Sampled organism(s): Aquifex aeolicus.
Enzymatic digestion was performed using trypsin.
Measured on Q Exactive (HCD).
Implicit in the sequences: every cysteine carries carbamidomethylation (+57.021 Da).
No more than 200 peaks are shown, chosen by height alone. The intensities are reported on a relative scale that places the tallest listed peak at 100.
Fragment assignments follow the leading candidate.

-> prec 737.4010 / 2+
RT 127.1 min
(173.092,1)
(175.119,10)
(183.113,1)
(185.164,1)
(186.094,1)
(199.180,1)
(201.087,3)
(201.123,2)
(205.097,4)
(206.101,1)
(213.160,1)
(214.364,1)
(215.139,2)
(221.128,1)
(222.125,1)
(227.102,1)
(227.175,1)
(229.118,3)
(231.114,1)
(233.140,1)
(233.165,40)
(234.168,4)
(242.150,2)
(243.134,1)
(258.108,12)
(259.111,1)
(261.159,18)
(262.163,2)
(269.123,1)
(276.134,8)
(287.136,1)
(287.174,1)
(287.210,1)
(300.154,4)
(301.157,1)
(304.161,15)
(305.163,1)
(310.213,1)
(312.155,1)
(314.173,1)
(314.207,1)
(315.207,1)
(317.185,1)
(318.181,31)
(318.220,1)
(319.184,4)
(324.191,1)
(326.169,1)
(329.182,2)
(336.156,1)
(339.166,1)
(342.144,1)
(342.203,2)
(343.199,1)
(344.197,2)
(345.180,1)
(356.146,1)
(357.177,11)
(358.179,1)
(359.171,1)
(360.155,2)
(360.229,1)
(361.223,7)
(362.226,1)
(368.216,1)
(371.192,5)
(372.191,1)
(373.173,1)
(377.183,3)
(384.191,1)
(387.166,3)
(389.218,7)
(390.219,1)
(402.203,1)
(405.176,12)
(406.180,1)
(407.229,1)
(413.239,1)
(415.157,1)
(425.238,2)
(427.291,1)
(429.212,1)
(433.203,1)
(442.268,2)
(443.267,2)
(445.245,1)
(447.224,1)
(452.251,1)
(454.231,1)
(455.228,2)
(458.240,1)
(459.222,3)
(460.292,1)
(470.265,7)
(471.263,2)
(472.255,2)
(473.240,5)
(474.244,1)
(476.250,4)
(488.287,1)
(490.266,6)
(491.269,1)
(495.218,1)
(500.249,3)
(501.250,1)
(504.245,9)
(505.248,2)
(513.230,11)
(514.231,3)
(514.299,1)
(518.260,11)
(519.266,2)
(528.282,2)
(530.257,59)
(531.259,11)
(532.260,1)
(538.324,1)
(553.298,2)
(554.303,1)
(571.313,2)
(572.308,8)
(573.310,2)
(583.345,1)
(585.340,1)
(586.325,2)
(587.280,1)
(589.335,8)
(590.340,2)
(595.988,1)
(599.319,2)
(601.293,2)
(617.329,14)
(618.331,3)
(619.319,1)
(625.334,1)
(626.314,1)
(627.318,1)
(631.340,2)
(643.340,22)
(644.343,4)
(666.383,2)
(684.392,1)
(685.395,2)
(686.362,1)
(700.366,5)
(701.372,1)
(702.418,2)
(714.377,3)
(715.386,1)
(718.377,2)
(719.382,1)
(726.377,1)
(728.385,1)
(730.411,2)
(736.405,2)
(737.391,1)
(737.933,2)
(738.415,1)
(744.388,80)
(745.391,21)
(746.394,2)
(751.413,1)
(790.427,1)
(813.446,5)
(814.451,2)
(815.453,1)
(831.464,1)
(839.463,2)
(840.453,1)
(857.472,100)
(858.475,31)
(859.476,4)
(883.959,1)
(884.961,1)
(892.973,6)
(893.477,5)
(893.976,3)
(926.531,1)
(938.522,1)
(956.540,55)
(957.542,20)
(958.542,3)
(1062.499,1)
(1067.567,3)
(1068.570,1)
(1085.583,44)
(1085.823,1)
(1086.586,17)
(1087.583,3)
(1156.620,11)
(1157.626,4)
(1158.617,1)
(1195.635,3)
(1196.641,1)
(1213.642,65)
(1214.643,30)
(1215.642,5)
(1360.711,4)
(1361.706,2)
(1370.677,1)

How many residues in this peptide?
Length: 13 residues.

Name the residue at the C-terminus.
R = arginine.

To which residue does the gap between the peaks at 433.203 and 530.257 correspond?
The spacing of 97.054 matches proline (P), whose residue mass is 97.053.

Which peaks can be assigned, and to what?
y1 +R = 175.119 | y2 +E = 304.161 | y3 +E = 433.203 | y4 +P = 530.257 | y5 +I = 643.340 | y6 +T = 744.388 | y7 +I = 857.472 | y8 +V = 956.540 | y9 +E = 1085.583 | y10 +A = 1156.620 | y11 +G = 1213.642 | y12 +F = 1360.711 | b2 +LF = 261.159 | b3 +G = 318.181 | b4 +A = 389.218 | b5 +E = 518.260 | b6 +V = 617.329 | b7 +I = 730.411 | b8 +T = 831.464 | y2-NH3 = 287.136 | y4-NH3 = 513.230 | y5-H2O = 625.334 | y5-NH3 = 626.314 | y6-H2O = 726.377 | y7-H2O = 839.463 | y7-NH3 = 840.453 | y8-H2O = 938.522 | y8-NH3++ = 470.265 | y9-H2O = 1067.567 | y11-H2O = 1195.635 | b5-H2O = 500.249 | b6-H2O = 599.319 | b8-H2O = 813.446 | b9-H2O = 926.531 | a2 = 233.165 | a4 = 361.223 | a5 = 490.266 | a6 = 589.335 | a7 = 702.418 | AE-CO internal = 173.092 | VI-CO internal = 185.164 | AE internal = 201.087 | EV-CO internal = 201.123 | FG internal = 205.097 | VI internal = 213.160 | IT internal = 215.139 | PE internal = 227.102 | EV internal = 229.118 | GAE internal = 258.108 | FGA internal = 276.134 | AEV internal = 300.154 | VIT internal = 314.207 | EVI-H2O internal = 324.191 | EVI internal = 342.203 | PEE internal = 356.146 | GAEV internal = 357.177 | FGAE internal = 405.176 | AEVI internal = 413.239 | VITI internal = 427.291 | FG internal isotope = 206.101 | a2 isotope = 234.168 | GAE internal isotope = 259.111 | b2 isotope = 262.163 | AEV internal isotope = 301.157 | y2 isotope = 305.163 | b3 isotope = 319.184 | GAEV internal isotope = 358.179 | a4 isotope = 362.226 | b4 isotope = 390.219 | FGAE internal isotope = 406.180 | a5 isotope = 491.269 | b5-H2O isotope = 501.250 | y4-NH3 isotope = 514.231 | b5 isotope = 519.266 | y4 isotope = 531.259 | y4 2nd isotope = 532.260 | a6 isotope = 590.340 | b6 isotope = 618.331 | y5 isotope = 644.343 | y6 isotope = 745.391 | y6 2nd isotope = 746.394 | b8-H2O isotope = 814.451 | b8-H2O 2nd isotope = 815.453 | y7 isotope = 858.475 | y7 2nd isotope = 859.476 | y8 isotope = 957.542 | y8 2nd isotope = 958.542 | y9-H2O isotope = 1068.570 | y9 isotope = 1086.586 | y9 2nd isotope = 1087.583 | y10 isotope = 1157.626 | y11-H2O isotope = 1196.641 | y11 isotope = 1214.643 | y11 2nd isotope = 1215.642 | y12 isotope = 1361.706

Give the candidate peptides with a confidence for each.
LFGAEVITIPEER
Assignment confidence: 0.99
Alternative assignments: none

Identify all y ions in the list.
y1, y2, y3, y4, y5, y6, y7, y8, y9, y10, y11 and y12.